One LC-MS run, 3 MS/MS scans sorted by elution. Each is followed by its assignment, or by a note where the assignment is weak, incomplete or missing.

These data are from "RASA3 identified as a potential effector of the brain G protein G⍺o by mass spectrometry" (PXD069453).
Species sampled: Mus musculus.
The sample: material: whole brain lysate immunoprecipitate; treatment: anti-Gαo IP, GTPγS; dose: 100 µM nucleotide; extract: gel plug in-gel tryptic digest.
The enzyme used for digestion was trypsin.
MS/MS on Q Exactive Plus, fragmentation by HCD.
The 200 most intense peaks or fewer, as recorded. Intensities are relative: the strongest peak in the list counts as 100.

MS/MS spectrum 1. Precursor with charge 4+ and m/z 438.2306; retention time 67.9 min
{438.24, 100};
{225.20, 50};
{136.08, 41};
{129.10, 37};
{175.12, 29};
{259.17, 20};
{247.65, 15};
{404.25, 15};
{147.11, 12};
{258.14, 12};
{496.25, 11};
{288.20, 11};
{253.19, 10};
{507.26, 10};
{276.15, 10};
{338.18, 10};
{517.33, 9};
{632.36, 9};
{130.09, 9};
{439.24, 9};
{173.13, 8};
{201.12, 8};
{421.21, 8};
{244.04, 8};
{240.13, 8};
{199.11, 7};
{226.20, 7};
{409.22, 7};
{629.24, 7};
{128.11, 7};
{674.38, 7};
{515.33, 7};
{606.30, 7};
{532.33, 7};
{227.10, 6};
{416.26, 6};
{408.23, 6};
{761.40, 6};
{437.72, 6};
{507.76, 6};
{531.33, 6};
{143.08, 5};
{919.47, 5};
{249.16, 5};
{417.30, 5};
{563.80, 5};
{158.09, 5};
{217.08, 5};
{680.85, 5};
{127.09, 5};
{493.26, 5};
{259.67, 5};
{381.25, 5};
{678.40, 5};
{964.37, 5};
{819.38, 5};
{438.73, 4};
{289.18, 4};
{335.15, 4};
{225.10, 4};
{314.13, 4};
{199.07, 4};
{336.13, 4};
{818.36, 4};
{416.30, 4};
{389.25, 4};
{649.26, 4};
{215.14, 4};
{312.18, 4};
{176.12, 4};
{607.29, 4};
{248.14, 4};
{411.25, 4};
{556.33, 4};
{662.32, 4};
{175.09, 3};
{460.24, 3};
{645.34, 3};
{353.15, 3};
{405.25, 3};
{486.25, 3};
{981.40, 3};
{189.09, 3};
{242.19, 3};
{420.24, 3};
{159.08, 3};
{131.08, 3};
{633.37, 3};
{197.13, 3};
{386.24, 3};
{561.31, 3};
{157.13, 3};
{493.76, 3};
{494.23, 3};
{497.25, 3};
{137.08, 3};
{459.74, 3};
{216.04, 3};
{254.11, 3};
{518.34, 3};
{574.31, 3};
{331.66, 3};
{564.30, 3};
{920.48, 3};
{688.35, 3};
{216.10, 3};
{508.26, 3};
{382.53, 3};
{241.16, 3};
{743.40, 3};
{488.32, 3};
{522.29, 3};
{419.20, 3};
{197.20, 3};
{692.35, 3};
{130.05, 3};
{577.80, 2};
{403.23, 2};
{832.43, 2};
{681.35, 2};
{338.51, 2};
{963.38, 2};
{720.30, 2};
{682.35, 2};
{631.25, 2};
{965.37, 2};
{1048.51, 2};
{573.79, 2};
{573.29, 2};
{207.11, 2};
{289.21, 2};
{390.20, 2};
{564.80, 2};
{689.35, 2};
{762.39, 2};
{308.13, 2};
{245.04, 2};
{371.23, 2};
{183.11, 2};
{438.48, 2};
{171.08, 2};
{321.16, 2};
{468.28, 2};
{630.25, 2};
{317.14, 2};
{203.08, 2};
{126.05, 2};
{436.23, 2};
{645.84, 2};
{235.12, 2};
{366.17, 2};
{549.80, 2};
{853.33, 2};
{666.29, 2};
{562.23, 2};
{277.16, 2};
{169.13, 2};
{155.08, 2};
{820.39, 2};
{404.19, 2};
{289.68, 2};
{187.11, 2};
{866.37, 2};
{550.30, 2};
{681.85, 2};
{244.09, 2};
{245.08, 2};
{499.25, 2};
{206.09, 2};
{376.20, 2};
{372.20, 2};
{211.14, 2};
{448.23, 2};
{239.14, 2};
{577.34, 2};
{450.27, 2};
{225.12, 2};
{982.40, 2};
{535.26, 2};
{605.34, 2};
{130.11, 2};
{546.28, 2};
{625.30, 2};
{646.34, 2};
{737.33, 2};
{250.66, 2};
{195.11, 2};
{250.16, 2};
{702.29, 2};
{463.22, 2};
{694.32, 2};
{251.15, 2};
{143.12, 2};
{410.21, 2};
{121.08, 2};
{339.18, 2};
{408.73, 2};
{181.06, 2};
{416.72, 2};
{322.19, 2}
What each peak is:
y1-H2O 129.10
y1-NH3 130.09
y1-H2O isotope 130.11
y1 147.11
a2 225.20
a2 isotope 226.20
y4-NH3 2+ 250.66
b2 253.19
y2-H2O 258.14
y4 2+ 259.17
y4 2+ isotope 259.67
y2 276.15
y2 isotope 277.16
internal PES 314.13
internal QSH-H2O 335.15
internal QSH 353.15
internal LKE 371.23
y6-H2O 2+ 372.20
b3 381.25
y10 3+ 382.53
y3-H2O 386.24
y3 404.25
y3 isotope 405.25
y7 2+ 416.72
b4-H2O 450.27
b8 2+ 459.74
y8 2+ 460.24
b4 468.28
b9-H2O 2+ 486.25
y4 517.33
b14 3+ 535.26
y10 2+ 573.29
y10 2+ isotope 573.79
a5 577.34
b5 605.34
internal PESAED 629.24
internal PESAED isotope 630.25
y5 632.36
y6-H2O 743.40
y6 761.40
y7 832.43
y8 919.47
y8 isotope 920.48
y9 1048.51
ID: (+26.02)-LIQSHPESAEDLKEK (0.85)
Residues the ladder does not order: L1-I2

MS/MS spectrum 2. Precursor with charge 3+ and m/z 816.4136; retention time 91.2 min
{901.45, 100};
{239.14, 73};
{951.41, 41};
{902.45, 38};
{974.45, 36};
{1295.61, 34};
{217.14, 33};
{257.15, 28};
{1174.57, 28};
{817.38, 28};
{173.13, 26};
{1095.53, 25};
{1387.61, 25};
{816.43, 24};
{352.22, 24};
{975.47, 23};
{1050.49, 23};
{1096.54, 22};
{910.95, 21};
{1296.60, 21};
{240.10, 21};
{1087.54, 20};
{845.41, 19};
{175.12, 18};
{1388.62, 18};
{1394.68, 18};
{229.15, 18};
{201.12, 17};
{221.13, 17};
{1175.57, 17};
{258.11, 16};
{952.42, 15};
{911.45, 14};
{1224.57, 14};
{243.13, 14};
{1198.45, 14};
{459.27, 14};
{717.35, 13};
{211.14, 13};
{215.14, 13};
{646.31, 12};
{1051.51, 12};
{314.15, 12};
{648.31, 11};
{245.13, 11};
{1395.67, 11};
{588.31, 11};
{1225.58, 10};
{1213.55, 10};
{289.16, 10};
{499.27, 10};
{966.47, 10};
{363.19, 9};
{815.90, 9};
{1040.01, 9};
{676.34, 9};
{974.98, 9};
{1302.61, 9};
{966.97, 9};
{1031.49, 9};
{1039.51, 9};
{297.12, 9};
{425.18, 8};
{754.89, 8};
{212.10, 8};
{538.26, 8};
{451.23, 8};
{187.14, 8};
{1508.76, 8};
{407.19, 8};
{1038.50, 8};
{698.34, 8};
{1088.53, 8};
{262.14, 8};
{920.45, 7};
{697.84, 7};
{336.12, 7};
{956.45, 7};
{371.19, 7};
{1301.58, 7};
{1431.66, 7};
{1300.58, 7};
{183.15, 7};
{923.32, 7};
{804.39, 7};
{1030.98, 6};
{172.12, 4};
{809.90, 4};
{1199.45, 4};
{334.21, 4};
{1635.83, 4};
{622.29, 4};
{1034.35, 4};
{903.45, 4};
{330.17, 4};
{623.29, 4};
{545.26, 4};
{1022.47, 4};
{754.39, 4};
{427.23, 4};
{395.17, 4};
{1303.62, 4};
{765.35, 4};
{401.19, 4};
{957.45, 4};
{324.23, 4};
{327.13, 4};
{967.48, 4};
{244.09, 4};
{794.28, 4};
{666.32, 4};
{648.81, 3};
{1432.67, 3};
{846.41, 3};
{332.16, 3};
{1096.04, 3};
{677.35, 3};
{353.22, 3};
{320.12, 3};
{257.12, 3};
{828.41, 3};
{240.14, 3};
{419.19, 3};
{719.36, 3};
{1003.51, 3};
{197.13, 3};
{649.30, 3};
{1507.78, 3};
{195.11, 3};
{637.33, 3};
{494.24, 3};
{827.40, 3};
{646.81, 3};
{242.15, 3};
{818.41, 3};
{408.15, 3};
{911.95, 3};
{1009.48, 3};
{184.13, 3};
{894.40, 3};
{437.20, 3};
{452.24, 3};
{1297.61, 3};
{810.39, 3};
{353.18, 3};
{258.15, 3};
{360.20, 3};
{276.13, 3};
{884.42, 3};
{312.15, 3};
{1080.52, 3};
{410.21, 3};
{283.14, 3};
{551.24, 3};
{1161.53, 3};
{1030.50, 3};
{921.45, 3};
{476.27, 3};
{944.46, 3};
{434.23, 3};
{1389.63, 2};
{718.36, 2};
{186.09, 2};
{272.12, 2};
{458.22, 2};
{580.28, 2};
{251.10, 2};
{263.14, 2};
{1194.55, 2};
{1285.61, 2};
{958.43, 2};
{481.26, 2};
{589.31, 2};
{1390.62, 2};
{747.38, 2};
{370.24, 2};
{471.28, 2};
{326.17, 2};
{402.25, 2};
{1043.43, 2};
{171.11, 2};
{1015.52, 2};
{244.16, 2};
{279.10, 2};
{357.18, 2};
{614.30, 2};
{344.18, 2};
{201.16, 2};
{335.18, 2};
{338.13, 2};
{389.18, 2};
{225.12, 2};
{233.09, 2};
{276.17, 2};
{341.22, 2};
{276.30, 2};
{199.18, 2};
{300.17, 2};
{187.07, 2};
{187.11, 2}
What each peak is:
internal VA 171.11
y1 175.12
internal QG 186.09
internal EG 187.07
internal TL-CO 187.14
internal TL-H2O 197.13
internal TL 215.14
internal LE-H2O 225.12
a2 229.15
b2-H2O 239.14
internal EQ-H2O 240.10
b2-H2O isotope 240.14
internal QL 242.15
internal LE 243.13
internal QQ 257.12
b2 257.15
internal EQ 258.11
b2 isotope 258.15
y2 276.17
internal QGQ 314.15
internal TLE-H2O 326.17
internal QLV 341.22
internal TLE 344.18
b3-H2O 352.22
internal LEQ-H2O 353.18
b3-H2O isotope 353.22
b3 370.24
internal LEQ 371.19
internal AEGH 395.17
internal GQQL 427.23
y4 434.23
y9 2+ 451.23
a4 471.28
b4-H2O 481.26
b4 499.27
y5-NH3 545.26
y13 2+ 648.31
y13 2+ isotope 648.81
y6 676.34
y6 isotope 677.35
y14 2+ 697.84
y14 2+ isotope 698.34
y7 747.38
y15 2+ 754.39
y8 804.39
y16-NH3 2+ 809.90
y16 2+ 818.41
y9-NH3 884.42
y9 901.45
y9 isotope 902.45
y18 2+ 910.95
y18 2+ isotope 911.45
y18 2+ 2nd isotope 911.95
y19-NH3 2+ 966.47
y19-NH3 2+ isotope 966.97
y19-NH3 2+ 2nd isotope 967.48
y19 2+ 974.98
y20-H2O 2+ 1030.50
y20-NH3 2+ 1030.98
y20-NH3 2+ isotope 1031.49
y10 1038.50
y20 2+ 1039.51
y20 2+ isotope 1040.01
y21-NH3 2+ 1087.54
y11 1095.53
y21 2+ 1096.04
y12 1224.57
y12 isotope 1225.58
y13 1295.61
y13 isotope 1296.60
y13 2nd isotope 1297.61
y14 1394.68
y14 isotope 1395.67
y15 1507.78
y16 1635.83
ID: (+42.01)-LTLEQGQQLVAEGHPGANQASTR (0.85)
Residues the ladder does not order: L1-T2, G6-Q7, N18-Q19, A20-S21

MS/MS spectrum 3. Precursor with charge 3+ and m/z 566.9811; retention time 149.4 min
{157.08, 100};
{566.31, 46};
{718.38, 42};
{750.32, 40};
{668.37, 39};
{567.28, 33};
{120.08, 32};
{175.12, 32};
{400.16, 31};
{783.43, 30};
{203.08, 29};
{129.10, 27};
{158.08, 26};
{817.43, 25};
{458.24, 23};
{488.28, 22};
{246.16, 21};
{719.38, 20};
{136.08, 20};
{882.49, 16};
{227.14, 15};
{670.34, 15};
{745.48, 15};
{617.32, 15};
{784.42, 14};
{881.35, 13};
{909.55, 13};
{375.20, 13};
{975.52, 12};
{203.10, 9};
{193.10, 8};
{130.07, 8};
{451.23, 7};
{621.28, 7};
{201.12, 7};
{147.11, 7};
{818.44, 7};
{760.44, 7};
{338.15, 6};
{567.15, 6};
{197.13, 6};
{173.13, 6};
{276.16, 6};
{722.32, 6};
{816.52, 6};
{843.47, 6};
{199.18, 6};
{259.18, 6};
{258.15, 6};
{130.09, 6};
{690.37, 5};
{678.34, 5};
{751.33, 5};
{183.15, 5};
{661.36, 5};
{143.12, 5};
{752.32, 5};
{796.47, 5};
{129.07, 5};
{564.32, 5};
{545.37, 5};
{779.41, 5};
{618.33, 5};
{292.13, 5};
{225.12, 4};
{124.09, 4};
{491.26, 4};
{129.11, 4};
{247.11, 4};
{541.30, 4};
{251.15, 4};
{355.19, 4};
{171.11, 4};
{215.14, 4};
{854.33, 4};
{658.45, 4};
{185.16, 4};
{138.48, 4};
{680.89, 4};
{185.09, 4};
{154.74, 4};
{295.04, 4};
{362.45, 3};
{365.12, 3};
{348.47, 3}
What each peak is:
a1 143.12
b1 171.11
y1 175.12
y2 246.16
y3 375.20
y4 488.28
b4 541.30
y5 617.32
y5 isotope 618.33
b5 670.34
y6 718.38
y6 isotope 719.38
b6 783.43
b6 isotope 784.42
y7 817.43
y7 isotope 818.44
b7 882.49
ID: (+42.01)-KQELELVVTELEAR (0.35)